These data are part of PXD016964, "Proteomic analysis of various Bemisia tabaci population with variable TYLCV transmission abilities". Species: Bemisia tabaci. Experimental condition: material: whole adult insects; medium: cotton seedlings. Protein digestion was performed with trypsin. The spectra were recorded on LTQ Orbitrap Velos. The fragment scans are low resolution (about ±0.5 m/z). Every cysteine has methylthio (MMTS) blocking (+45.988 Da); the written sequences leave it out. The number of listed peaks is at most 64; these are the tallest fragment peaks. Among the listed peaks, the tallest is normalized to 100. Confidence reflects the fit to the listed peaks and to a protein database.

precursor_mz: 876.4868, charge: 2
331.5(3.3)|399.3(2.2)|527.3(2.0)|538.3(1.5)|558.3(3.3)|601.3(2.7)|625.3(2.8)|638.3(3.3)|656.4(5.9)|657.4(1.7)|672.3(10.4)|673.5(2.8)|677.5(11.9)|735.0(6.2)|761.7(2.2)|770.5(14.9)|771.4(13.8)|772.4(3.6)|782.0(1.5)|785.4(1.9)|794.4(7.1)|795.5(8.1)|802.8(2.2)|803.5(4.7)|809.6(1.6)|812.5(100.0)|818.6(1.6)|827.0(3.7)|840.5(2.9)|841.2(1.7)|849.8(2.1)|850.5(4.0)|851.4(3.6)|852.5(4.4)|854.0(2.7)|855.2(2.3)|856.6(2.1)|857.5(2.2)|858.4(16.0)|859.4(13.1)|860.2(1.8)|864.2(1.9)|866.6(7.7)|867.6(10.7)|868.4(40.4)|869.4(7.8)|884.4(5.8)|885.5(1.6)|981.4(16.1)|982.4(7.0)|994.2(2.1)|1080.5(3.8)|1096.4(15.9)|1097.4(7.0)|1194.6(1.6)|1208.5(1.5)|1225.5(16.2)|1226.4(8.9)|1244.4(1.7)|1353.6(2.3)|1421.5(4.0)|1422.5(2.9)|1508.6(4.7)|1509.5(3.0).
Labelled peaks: y5 (558.3); y6 +N (672.3); y8 +PV (868.4); y10 +DL (1096.4); y11 +E (1225.5); y12 +K (1353.6); y12++ (677.5); y13++ +D (735.0); y14++ +A (770.5); y15++ +L (827.0); b4 (399.3); b5 +K (527.3); b6 +E (656.4); b8 +DL (884.4); b10 +PV (1080.5); b11 +N (1194.6); b13 +QV (1421.5); b14 +S (1508.6); y8-H2O (850.5); b6-H2O (638.3); b8-H2O (866.6); y7 or b7 (771.4); y9 or b9 (981.4); p-H2O++ (867.6); b6 isotope (657.4); y6 isotope (673.5); y8 isotope (869.4); b8 isotope (885.5); y10 isotope (1097.4); y11 isotope (1226.4); b13 isotope (1422.5); b14 isotope (1509.5)
Call: VLADKEDLPVNQVSPK, 90%
Chemical formula: C77H130N20O26 | Calculated monoisotopic mass: 1750.9465 Da | Precursor mass error: +7.1 ppm | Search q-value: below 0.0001 | From protein: 6-phosphogluconolactonase (BEMITA_LOCUS2889, A0A9P0F0B8) | Protein's organism: Bemisia tabaci | Neutral mass: 1750.959 Da